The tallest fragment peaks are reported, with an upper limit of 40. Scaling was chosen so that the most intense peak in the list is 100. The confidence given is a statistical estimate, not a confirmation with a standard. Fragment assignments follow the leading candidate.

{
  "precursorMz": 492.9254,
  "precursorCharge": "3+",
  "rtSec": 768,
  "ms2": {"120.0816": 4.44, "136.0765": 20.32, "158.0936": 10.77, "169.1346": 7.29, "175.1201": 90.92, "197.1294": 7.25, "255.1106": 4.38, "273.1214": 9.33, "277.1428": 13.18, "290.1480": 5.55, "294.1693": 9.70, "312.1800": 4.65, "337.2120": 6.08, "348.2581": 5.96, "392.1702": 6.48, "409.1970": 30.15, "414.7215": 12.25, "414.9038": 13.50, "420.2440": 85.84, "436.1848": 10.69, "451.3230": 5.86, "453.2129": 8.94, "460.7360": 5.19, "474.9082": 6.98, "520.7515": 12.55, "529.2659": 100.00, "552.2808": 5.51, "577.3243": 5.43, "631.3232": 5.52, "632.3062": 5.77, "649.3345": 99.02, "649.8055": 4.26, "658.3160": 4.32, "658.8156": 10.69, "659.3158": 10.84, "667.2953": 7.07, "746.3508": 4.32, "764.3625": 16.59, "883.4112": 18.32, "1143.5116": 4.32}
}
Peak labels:
- 529.2659: y8++
- 649.3345: y5
- 175.1201: y1
- 420.2440: b1
- 409.1970: int. HRD
- 136.0765: Imm-Y
- 764.3625: y6
- 520.7515: y8-NH3++
- 414.7215: b4++
- 158.0936: y1-NH3
- 436.1848: y3-NH3
- 294.1693: int. HR
- 273.1214: y2-NH3
- 453.2129: y3
- 169.1346: int. PV-CO
- 197.1294: int. PV
- 632.3062: y5-NH3
- 290.1480: y2
- 631.3232: y5-H2O
- 552.2808: y4
- 460.7360: y7++
- 746.3508: y6-H2O
Sequence: [+304.2071]-DHRDPVYDR [99%]
PTMs: a TMTpro tag on the N-terminus; Precursor mass error: +6.9 ppm; Share of listed intensity explained: 80%; Cleavages seen: 8 of 8; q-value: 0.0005

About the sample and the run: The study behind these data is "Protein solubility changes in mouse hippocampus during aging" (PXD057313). The material is from Mus musculus. Conditions of this sample: run type: fraction series; material: hippocampus; fraction: 15. Protein cleavage by trypsin. Acquisition details: instrument Orbitrap Exploris 480, fragmentation HCD.